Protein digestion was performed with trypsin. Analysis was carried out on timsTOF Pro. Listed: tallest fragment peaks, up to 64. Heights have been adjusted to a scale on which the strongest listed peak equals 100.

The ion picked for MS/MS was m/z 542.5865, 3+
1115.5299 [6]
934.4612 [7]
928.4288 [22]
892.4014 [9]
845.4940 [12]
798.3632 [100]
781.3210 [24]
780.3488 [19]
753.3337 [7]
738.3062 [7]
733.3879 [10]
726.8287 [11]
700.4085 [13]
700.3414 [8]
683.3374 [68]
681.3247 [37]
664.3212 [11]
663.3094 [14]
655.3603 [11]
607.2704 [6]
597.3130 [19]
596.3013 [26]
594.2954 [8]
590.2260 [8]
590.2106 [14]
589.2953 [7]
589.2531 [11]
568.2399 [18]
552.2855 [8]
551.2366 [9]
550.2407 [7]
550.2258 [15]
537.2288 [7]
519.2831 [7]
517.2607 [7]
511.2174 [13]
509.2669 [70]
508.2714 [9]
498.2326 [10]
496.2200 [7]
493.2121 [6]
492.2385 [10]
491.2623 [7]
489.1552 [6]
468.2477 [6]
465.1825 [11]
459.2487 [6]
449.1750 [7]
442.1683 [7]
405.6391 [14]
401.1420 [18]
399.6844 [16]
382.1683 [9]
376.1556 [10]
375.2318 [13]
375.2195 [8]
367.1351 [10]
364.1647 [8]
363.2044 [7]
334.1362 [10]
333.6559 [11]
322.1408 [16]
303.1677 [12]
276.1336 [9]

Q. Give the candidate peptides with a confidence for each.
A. SFFEGIFDSSFSQK, probability 99%

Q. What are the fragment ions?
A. 322.1408 = int(SSF), 333.6559 = y6-NH3^2, 364.1647 = b3-H2O, 399.6844 = y7^2, 491.2623 = y4-H2O, 492.2385 = y4-NH3, 493.2121 = b4-H2O, 509.2669 = y4, 511.2174 = b4, 550.2258 = b5-H2O, 568.2399 = b5, 596.3013 = y5, 663.3094 = b6-H2O, 681.3247 = b6, 683.3374 = y6, 780.3488 = y7-H2O, 798.3632 = y7, 1115.5299 = y10

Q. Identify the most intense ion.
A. Assignment for m/z 798.3632: y7, i.e. the last 7 residues (DSSFSQK), charge 1+.

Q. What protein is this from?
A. Nucleotide-binding universal stress protein, UspA family (SAMN05444388_12132, A0A1M5VZE2), residues 249 to 262.